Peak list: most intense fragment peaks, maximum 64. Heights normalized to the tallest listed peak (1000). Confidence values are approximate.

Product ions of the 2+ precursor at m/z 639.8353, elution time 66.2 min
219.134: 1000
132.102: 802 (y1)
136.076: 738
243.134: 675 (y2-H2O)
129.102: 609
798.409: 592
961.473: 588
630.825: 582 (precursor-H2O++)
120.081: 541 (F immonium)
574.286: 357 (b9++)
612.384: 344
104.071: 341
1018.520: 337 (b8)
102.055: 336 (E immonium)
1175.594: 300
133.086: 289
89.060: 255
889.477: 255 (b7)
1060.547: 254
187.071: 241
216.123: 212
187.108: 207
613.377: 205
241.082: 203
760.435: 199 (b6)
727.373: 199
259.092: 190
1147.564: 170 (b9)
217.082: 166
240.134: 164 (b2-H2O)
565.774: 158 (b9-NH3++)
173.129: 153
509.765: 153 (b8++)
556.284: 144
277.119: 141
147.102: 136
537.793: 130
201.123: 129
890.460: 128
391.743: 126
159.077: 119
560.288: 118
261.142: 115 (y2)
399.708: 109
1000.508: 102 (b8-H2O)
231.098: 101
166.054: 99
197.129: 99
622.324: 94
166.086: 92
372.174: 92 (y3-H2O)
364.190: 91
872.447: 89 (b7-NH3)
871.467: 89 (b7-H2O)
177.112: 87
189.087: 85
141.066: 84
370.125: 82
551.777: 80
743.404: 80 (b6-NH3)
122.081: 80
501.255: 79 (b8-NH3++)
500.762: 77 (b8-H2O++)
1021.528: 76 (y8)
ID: KEKNLFEEEL
Probability: 99%
Molecular formula: C57H91N13O20
Calculated monoisotopic mass: 1277.6503 Da
Precursor error: +4.5 ppm
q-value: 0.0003
Organism: Homo sapiens
Observed mass: 1277.656 Da
Residues the ladder does not order: K1-E2, K3-F6

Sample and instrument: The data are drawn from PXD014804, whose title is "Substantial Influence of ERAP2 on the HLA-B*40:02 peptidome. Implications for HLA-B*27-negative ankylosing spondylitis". Sample species: Homo sapiens. Recorded for this sample: strain: HMy2.C1R transfected with HLA-B*40:02; material: B lymphoblastoid cells; extract: HLA class I-bound peptides (W6/32 immunoaffinity, acid elution). Which protease was used? None; the peptides were measured undigested. The spectra come from Q Exactive, and fragmentation was by HCD.